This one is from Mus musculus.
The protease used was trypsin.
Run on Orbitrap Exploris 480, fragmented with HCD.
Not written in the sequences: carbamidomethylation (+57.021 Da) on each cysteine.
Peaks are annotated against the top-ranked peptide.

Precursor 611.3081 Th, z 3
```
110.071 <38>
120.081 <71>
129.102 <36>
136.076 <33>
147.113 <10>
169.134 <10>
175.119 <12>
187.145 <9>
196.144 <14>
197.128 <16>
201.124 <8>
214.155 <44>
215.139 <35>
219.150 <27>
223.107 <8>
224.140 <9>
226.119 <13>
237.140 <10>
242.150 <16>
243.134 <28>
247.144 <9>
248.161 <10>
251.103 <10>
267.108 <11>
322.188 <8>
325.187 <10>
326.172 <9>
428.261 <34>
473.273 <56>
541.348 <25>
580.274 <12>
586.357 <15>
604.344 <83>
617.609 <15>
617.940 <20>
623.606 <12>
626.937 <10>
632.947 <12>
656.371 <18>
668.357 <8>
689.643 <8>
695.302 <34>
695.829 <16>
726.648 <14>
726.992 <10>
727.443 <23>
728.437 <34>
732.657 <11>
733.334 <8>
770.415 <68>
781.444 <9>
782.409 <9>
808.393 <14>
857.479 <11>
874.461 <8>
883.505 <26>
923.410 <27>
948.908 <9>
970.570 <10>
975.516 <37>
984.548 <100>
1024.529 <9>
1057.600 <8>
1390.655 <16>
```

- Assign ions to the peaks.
  175.12: y1
322.19: y2
226.12: y3^2
580.27: y4
695.30: y5
808.39: y6
923.41: y7
1390.66: y11
695.83: y11^2
243.13: b2
668.36: b6
781.44: b7
1024.53: b9
326.17: b6-17^2
215.14: a2
120.08: immonium F

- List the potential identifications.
  LEAKPELQDLDEEFR [very high]

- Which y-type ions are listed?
  y1, y2, y3, y4, y5, y6, y7 and y11.

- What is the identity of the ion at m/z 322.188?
  The peak at m/z 322.188 is y2: the last 2 residues (FR), charge 1+.

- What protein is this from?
  WASH complex subunit 5 (Washc5, Q8C2E7), residues 71 to 85.

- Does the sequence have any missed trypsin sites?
  Missed cleavages: none.